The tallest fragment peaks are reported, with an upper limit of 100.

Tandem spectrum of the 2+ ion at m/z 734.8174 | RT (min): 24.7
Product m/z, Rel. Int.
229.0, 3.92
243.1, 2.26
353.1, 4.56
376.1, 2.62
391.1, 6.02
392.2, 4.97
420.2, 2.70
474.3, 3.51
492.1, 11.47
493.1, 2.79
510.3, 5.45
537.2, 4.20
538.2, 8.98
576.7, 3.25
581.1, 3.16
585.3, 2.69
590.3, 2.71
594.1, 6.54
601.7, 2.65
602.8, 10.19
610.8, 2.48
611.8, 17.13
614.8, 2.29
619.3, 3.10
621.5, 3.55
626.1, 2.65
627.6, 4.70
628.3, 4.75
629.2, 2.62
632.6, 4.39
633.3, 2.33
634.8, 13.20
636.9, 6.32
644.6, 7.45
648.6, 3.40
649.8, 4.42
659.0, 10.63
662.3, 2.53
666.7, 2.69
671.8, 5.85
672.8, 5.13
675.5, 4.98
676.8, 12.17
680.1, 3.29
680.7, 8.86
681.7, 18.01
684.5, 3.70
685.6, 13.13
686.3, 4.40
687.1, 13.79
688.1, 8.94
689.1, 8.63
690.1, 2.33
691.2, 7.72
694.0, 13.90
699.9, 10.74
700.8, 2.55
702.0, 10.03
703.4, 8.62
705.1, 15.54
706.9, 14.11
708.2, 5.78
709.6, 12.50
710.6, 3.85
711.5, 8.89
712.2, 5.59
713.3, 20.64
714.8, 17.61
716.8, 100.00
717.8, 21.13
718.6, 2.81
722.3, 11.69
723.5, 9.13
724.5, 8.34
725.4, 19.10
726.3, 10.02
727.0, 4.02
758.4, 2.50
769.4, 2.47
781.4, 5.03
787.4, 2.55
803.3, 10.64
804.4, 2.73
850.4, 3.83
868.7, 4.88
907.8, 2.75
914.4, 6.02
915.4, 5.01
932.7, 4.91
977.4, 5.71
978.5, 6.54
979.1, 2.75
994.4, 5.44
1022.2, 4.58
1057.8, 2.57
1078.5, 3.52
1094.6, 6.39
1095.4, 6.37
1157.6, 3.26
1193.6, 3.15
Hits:
* DMQYQDPVTN[Deamidated]EK 95%
Molecular formula: C61H93N15O25S; Intensity explained: 11%; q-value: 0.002; Measured neutral mass: 1467.620 Da
Assigned peaks: 391.1: y3 +N[Deamidated]EK, 492.1: y4 +T, 803.3: y7 +DPV, 611.8: y10 2+ +QYQ, 538.2: b4, 977.4: b8, 1078.5: b9 +T, 602.8: y10-H2O 2+, 229.0: b2-H2O, 493.1: y4 isotope, 804.4: y7 isotope

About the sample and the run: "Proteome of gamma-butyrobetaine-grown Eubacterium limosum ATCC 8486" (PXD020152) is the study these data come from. The sample was prepared from Eubacterium limosum. Experimental condition: strain: ATCC 8486; genome: CP019962.1; material: cells; treatment: gamma-butyrobetaine as growth substrate; dose: 50 mM; medium: defined anaerobic low salt medium. Proteins were cut into peptides with trypsin. The instrument was Orbitrap Fusion. Fragment masses are of low resolution, good to about 0.5 m/z.